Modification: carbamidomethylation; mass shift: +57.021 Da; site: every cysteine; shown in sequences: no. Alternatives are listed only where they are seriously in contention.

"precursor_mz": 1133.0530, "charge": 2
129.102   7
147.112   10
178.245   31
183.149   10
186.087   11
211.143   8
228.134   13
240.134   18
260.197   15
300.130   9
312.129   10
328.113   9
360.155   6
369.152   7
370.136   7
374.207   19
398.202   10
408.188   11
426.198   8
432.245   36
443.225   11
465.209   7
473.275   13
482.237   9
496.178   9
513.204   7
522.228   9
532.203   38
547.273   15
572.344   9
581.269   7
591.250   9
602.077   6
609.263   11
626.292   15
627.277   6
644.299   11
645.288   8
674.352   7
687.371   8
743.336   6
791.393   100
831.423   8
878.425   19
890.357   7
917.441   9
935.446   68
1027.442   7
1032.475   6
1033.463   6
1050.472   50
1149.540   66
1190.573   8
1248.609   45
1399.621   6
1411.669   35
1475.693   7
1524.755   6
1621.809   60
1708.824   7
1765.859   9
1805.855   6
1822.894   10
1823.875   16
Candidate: GSINAGGSPLYVVDGSPFDGDIK
Match confidence: near certain
Alternatives: -
Modifications: none; Elemental formula: C100H153N25O35; Calculated monoisotopic mass: 2264.0961 Da; Share of listed intensity explained: 77%; Bond coverage: 15 of 22; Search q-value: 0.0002; Neutral mass: 2264.091 Da; Residues the ladder does not order: G1-A5, G7-S8, P17-F18, G20-D21
Fragment annotation: {"y1-H2O": 129.10, "y1": 147.11, "internal-PL-CO": 183.15, "internal-NA": 186.09, "internal-PL": 211.14, "internal-IN": 228.13, "b3-H2O": 240.13, "y2": 260.20, "internal-NAGG": 300.13, "internal-PFD": 360.16, "internal-PLY": 374.21, "b5-NH3": 426.20, "y4": 432.25, "b5": 443.23, "internal-PLYV": 473.28, "b6-H2O": 482.24, "internal-PFDGD": 532.20, "y5": 547.27, "internal-PLYVV": 572.34, "b8-H2O": 626.29, "b8-NH3": 627.28, "b8": 644.30, "internal-PFDGDI": 645.29, "internal-PLYVVD": 687.37, "y7": 791.39, "y8": 878.43, "y9-H2O": 917.44, "y9": 935.45, "y10": 1050.47, "y11": 1149.54, "y12": 1248.61, "y13": 1411.67, "y14": 1524.76, "y15": 1621.81, "y17": 1765.86, "y18-NH3": 1805.86, "y18": 1822.89}

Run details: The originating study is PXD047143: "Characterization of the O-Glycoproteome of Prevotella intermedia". Sample: Prevotella intermedia ATCC 25611 = DSM 20706. Cells lysed and fractionated; SDS-PAGE into 12 gel segments, in-gel trypsin digestion; Dionex UHPLC with Orbitrap Fusion Lumos, FAIMS, HCD/CID/ETD/EThcD. Conditions of this sample: strain: ATCC 25611. Digested with trypsin. The mass spectrometer was Orbitrap Fusion Lumos.